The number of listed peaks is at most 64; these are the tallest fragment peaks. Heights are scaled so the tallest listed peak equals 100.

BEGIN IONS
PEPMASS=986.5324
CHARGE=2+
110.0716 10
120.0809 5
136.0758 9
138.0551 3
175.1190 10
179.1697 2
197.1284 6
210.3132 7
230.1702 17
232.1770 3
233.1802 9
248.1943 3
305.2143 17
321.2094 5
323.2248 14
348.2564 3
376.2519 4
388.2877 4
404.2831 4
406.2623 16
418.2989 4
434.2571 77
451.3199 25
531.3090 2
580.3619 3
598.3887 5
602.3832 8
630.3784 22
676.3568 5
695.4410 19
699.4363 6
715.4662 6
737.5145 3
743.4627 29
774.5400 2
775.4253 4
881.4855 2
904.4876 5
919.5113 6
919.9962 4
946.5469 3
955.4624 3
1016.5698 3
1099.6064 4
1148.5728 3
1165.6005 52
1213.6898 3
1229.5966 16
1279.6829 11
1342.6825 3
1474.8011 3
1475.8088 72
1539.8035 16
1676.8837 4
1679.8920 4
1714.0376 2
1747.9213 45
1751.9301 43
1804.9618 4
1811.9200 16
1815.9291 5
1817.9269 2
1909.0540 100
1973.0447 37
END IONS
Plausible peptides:
1) [TMTpro]-EPVIPLM[Oxidation]NYSGYLR (90%)
Formula: C84[13C]7H143N19[15N]2O25S
Calculated mass: 1971.0460 Da
Mass error: +2.1 ppm
Matched intensity: 32%
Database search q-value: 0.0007
Protein match: Starch-binding domain-containing protein 1 (STBD1, A0A9F2RCS6)
Protein positions: 77-90
Measured neutral mass: 1971.050 Da
Order not fixed by the main ion series: P5-L13
Ion assignments: 136.0758 [imm. Y], 175.1190 [y1], 305.2143 [cleaved tag], 406.2623 [a1], 434.2571 [b1], 531.3090 [b2], 602.3832 [a3], 630.3784 [b3], 715.4662 [a4], 743.4627 [b4], 955.4624 [y8-CH4SO], 1165.6005 [y10-CH4SO], 1229.5966 [y10], 1342.6825 [y11], 1474.8011 [y13-CH4SO]

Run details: The sample was obtained from Python bivittatus. Sample conditions: material: heart ventricle tissue; mixed: pooled feeding timepoints (TMT multiplex). The proteins were cleaved with trypsin. Mass spectrometer: Q Exactive HF-X. The software merged each recognised isotope cluster into one peak at charge 1.